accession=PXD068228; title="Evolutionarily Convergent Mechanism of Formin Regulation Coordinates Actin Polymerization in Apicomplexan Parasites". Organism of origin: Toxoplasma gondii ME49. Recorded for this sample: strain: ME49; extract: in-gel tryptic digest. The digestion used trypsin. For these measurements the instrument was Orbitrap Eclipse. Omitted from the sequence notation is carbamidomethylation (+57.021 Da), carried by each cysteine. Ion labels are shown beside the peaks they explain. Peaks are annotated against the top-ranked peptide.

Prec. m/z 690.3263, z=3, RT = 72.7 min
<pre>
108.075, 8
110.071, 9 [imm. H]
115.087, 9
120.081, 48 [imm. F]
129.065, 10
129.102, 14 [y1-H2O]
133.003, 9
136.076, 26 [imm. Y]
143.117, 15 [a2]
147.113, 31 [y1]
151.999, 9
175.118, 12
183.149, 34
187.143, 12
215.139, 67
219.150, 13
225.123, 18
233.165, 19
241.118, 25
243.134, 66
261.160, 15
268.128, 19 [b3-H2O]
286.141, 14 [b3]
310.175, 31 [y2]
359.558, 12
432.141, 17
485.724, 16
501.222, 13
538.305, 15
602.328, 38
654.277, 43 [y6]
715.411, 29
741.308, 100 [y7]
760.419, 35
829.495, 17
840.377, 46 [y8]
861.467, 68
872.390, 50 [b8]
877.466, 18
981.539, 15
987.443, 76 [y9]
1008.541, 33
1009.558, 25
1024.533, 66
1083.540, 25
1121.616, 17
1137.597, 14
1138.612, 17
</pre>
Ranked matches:
1. GIDFHSSQPLFVSGGDDYK: 90%
PTMs: none | Calculated mass: 2067.9538 Da | Explained intensity: 39% | Bonds covered: 8 of 18 | Protein match: Coatomer protein complex, subunit alpha, putative (TGME49_240650, A0A125YGM1) | Taxon: Toxoplasma gondii | Order not fixed by the main ion series: G1-D3, F4-Q8, P9-L10, G14-D17